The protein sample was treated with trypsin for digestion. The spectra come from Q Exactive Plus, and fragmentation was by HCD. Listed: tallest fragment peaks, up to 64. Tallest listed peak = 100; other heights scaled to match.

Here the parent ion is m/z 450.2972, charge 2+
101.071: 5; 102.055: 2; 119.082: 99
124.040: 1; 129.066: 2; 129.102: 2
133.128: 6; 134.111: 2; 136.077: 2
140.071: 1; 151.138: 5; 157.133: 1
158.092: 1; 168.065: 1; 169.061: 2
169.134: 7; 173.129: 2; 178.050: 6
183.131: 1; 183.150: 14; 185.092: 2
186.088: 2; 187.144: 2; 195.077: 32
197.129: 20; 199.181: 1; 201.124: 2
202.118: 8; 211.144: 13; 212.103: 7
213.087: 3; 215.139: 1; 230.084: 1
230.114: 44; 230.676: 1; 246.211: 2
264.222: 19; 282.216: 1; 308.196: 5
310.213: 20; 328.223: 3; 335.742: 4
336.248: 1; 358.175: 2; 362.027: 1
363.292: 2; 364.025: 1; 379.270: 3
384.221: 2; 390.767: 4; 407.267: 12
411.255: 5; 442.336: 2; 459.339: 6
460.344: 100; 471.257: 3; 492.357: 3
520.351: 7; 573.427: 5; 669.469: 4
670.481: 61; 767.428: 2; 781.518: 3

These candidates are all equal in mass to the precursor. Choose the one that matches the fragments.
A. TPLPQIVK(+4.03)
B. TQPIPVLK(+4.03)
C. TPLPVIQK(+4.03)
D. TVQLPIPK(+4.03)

B, namely TQPIPVLK(+4.03). Matched b and y ions by option: 2 for A, 9 for B, 1 for C and 2 for D.

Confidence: 0.99
Peaks accounted for:
460.34,y4+
670.48,y6+
230.11,b2+
310.21,int. IPV
197.13,int. PV
264.22,y2+
183.15,int. PI-CO
211.14,int. PI
407.27,int. PIPV
202.12,a2+
169.13,int. PV-CO
212.10,b2-H2O+
520.35,int. PIPVL
133.13,y1-H2O+
101.07,immonium Q
573.43,y5+
151.14,y1+
308.20,int. PIP
335.74,y6++
213.09,b2-NH3+
781.52,y7-NH3+
246.21,y2-H2O+
134.11,y1-NH3+
363.29,y3+
442.34,y4-H2O+
230.68,y4++